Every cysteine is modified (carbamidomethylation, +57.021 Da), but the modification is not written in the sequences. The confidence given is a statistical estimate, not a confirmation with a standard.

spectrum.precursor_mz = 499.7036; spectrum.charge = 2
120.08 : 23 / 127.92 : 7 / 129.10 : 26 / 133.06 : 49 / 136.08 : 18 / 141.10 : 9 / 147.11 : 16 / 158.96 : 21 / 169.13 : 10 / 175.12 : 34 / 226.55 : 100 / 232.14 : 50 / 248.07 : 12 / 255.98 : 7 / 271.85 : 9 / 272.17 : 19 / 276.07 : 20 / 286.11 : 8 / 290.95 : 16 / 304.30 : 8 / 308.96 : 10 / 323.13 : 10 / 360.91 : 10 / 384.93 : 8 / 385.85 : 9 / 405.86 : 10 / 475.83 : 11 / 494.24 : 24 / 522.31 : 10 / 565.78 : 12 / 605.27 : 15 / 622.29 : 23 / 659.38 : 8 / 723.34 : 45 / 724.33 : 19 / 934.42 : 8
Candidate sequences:
- DCTQFDGR (prob. 0.99)
Molecular formula: C39H59N13O16S
Calculated mass: 997.3923 Da
Error: +0.3 ppm
Bonds covered: 5 of 7
Order not shown by the fragments: D1-C2, F5-D6
Peaks accounted for: F immonium = 120.08, y1 = 175.12, y2 = 232.14, a2 = 248.07, b2 = 276.07, y4 = 494.24, y5-NH3 = 605.27, y5 = 622.29, y6 = 723.34

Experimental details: The sample originates from Fomitopsis pinicola. The digesting enzyme was trypsin. Note that the instrument was Orbitrap Exploris 480.